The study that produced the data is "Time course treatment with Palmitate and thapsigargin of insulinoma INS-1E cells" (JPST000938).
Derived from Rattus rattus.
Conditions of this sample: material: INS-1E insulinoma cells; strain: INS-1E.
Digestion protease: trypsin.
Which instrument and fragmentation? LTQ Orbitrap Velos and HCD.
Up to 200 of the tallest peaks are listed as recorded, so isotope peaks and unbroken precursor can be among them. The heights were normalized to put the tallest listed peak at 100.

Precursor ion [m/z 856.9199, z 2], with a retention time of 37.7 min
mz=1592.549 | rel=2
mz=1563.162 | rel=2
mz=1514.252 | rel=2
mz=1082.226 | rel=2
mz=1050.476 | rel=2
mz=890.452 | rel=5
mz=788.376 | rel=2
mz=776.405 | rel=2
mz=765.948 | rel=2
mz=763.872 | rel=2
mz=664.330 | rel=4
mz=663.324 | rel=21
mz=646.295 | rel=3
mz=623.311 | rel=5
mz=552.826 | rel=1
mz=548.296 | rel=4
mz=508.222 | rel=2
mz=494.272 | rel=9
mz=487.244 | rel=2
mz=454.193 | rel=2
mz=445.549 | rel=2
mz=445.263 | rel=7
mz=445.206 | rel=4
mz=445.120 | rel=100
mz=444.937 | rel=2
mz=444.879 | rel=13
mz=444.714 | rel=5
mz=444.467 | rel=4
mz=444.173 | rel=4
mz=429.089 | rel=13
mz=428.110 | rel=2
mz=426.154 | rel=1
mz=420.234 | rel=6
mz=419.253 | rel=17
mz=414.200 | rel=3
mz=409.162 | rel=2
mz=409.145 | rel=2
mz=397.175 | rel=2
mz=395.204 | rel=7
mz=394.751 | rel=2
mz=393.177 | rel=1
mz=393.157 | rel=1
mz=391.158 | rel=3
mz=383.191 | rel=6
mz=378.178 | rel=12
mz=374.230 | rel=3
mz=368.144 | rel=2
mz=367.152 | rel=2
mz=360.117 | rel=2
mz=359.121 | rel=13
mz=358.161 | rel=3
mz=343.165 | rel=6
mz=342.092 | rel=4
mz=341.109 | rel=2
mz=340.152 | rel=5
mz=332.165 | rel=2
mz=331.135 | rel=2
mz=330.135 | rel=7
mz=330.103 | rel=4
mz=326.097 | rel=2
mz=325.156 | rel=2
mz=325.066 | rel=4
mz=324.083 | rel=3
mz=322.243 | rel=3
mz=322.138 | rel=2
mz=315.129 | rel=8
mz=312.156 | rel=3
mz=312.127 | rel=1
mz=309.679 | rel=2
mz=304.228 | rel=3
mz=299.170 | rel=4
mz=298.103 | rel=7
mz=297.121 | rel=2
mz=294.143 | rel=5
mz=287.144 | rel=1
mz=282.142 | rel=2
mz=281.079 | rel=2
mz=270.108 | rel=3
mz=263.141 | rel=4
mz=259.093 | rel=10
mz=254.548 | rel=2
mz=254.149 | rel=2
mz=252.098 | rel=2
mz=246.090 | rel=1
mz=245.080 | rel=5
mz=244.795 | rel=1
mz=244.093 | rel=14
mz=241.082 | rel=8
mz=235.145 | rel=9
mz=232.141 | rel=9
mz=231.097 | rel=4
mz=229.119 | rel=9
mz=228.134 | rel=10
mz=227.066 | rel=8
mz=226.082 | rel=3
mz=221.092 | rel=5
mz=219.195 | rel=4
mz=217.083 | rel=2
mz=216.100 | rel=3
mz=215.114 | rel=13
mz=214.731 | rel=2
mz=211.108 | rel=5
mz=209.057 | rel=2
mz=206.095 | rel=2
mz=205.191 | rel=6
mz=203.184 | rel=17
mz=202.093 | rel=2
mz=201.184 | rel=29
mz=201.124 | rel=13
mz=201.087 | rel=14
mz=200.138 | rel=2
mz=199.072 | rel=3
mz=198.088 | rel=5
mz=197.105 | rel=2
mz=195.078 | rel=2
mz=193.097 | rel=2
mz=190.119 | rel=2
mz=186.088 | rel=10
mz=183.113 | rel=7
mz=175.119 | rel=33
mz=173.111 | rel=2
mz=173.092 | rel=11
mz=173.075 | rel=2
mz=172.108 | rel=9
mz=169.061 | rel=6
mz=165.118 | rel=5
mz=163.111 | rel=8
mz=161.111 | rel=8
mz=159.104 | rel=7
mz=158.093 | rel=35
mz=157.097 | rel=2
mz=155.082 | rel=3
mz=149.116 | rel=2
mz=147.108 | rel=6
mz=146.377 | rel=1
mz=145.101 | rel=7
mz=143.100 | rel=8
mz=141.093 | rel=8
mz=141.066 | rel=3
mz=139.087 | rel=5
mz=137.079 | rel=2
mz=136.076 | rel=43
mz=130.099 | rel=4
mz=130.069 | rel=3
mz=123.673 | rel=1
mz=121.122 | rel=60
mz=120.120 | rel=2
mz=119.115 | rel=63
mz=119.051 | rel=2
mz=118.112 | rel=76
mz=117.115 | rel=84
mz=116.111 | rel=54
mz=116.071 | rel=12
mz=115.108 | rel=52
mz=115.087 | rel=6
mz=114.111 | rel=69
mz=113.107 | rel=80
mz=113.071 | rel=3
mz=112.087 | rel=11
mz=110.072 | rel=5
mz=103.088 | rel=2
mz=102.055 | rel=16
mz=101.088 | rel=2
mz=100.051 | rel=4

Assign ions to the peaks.
mz,ion
102.06,imm(E)
112.09,imm(R-NH3)
113.11,reporter ion
114.11,reporter ion
115.11,reporter ion
116.11,reporter ion
117.12,reporter ion
118.11,reporter ion
119.12,reporter ion
120.12,reporter ion
121.12,reporter ion
136.08,imm(Y)
137.08,imm(Y) M+1
158.09,y1-NH3+
175.12,y1+
215.11,y2-NH3+
232.14,y2+
297.12,internal-NAE-H2O
299.17,internal-LNA
315.13,internal-NAE
330.14,internal-AEE
331.14,internal-AEE M+1
340.15,internal-EDL-H2O
343.17,internal-DLN
358.16,internal-EDL
378.18,y3-NH3+
395.20,y3+
414.20,internal-DLNA
419.25,b1+
444.17,internal-NAEE
494.27,y4+
548.30,b2+
623.31,y5+
646.30,b3-NH3+
663.32,b3+
664.33,b3+ M+1
776.41,b4+
890.45,b5+

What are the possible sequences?
1) [iTRAQ8plex]-NEDLNAEEVYGR 99%